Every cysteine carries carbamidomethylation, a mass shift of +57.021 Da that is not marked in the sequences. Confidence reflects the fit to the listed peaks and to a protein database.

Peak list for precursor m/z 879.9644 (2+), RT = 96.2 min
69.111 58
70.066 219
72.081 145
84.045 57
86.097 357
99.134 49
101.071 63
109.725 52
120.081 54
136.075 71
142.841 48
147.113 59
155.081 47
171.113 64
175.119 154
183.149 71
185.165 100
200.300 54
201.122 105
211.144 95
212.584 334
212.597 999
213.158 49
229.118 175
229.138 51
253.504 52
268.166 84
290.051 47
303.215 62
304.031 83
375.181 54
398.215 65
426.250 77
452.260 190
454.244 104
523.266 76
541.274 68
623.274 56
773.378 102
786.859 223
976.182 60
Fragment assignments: y1 +R at 175.119; y2 +K at 303.215; b2 +LP at 211.144; b3 +G at 268.166; b4 +W at 454.244; b5 +S at 541.274; b5-H2O at 523.266; a2 at 183.149; a4 at 426.250; Imm-P at 70.066; Imm-V at 72.081; Imm-E-H2O at 84.045; Imm-L/I at 86.097; Imm-F at 120.081
Candidates:
  LPGWSPTDIFVNEKR (0.90)
Elemental formula: C81H123N21O23 | Theoretical neutral mass: 1757.9101 Da | Protein match: Chlorophyll synthesis pathway protein BchC (CNAG_01558, J9VU15) | Residues: 274-288 | Species: Cryptococcus neoformans | Order taken from the database: L1-P2, P6-E13

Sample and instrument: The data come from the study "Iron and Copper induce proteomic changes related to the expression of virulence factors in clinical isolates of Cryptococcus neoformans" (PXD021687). The sample derives from Cryptococcus neoformans VNI. Sample details: strain: clinical isolate 2807 (VNI); material: cytoplasmic protein extract of yeast cells; medium: minimal medium. Proteolysis: trypsin. Acquisition was done on Q Exactive HF.